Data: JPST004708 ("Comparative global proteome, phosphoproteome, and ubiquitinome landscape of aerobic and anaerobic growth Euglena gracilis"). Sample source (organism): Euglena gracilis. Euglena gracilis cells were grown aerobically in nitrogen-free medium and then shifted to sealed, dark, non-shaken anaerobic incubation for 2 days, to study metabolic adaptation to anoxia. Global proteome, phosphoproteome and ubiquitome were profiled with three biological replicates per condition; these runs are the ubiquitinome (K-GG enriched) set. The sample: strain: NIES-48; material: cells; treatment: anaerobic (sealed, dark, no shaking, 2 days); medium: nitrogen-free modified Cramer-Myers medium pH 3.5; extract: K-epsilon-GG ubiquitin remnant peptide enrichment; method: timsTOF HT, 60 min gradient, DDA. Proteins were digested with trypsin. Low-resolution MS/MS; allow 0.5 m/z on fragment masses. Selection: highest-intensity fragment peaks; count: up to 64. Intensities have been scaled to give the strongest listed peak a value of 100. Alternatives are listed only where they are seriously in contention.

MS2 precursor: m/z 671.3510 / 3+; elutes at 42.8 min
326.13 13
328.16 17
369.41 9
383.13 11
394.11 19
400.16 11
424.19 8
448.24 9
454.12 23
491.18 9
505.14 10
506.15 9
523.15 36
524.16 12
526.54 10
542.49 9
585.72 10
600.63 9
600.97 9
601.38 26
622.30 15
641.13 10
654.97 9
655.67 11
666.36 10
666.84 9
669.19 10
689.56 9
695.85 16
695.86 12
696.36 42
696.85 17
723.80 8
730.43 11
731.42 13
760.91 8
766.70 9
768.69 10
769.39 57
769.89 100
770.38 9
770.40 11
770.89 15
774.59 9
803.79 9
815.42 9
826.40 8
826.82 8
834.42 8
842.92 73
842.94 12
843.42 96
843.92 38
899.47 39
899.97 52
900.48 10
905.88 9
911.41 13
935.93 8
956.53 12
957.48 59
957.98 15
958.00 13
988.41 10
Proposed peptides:
1. VDLFFYRDPEEVLK(+114.04)K	95%
Formula: C94H142N22O27; Calculated mass: 2011.0415 Da; Error: -5.1 ppm; Matched intensity: 36%; Backbone bonds with an ion: 8 of 14; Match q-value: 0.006; Measured neutral mass: 2011.031 Da; Residues whose order the peaks leave open: Y6-D8, P9-E10, V12-K15
Fragment ions: 601.38 (y4) | 730.43 (y5) | 956.53 (y7) | 696.36 (y10++) | 769.89 (y11++) | 843.42 (y12++) | 899.97 (y13++) | 957.48 (y14++) | 328.16 (b3) | 622.30 (b5)